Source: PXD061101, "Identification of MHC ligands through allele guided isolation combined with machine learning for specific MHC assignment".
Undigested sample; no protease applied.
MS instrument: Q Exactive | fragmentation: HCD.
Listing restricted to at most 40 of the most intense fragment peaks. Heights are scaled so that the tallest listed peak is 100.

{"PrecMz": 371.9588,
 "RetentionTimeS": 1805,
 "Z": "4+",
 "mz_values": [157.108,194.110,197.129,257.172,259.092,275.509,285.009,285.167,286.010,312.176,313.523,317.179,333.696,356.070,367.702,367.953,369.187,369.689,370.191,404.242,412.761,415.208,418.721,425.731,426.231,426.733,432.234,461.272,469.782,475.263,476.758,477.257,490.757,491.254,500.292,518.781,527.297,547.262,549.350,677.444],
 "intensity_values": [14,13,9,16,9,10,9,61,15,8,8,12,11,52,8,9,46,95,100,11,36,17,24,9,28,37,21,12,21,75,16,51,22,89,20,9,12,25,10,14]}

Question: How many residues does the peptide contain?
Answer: 11 amino acid residues.

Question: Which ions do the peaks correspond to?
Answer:
197.129: y3++
549.350: y4
677.444: y5
412.761: y6++
275.509: y6+++
469.782: y7++
313.523: y7+++
527.297: y8++
285.167: b2
432.234: b3
547.262: b4
461.272: y7-NH3++
518.781: y8-NH3++
415.208: b3-NH3
257.172: a2
404.242: a3
367.702: parent-NH3++++
367.953: parent-NH3++++ isotope

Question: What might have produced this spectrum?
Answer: RQFDNFKRVFK
Chance of being right: 0.99